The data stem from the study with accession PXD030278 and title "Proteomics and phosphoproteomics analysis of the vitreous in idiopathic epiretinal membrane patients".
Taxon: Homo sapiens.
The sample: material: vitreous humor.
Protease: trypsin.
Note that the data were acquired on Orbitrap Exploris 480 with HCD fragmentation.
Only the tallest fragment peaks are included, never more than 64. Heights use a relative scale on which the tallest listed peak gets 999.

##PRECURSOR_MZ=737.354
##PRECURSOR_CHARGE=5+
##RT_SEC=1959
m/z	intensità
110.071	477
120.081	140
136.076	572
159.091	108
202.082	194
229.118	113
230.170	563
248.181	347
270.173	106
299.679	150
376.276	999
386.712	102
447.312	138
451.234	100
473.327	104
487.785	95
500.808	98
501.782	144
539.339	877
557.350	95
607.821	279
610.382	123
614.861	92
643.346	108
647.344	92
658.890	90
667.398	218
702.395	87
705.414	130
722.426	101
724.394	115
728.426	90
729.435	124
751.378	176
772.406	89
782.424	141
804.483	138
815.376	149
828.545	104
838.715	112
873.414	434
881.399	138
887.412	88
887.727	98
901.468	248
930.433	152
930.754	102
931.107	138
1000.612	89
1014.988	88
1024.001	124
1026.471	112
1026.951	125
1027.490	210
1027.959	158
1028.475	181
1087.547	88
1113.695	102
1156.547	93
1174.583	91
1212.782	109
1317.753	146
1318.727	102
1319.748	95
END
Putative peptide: [+229.1629]-RPDIQYPDATDEDITSHMESEELNGAYK[+229.1629] - 0.90
PTMs: a TMT 6/10/11-plex tag on the N-terminus and a TMT 6/10/11-plex tag on K28
Elemental formula: C152[13C]8H246N38[15N]2O57S
Calculated mass: 3681.7510 Da
Cleavages seen: 13 of 27
Protein: Osteopontin (SPP1, P10451)
Residues: 176-203
Protein's organism: Homo sapiens
Observed mass: 3681.734 Da
Residues the ladder does not order: R1-D3, I4-Y6, P7-D8, T10-D11, E12-D13, I14-S16, H17-E19, S20-E21, E22-N24
Peak labels: y1 376.276, y2 539.339, y2^2+ 270.173, y3 610.382, y4 667.398, b3^2+ 299.679, b6^2+ 501.782, b8^2+ 607.821, b9^2+ 643.346, b11^2+ 751.378, b13^2+ 873.414, b16^2+ 1024.001, b19^3+ 815.376, b21^3+ 887.412, b16-H2O^2+ 1014.988, int. DI 229.118, immonium H 110.071, immonium Y 136.076, whole tag 230.170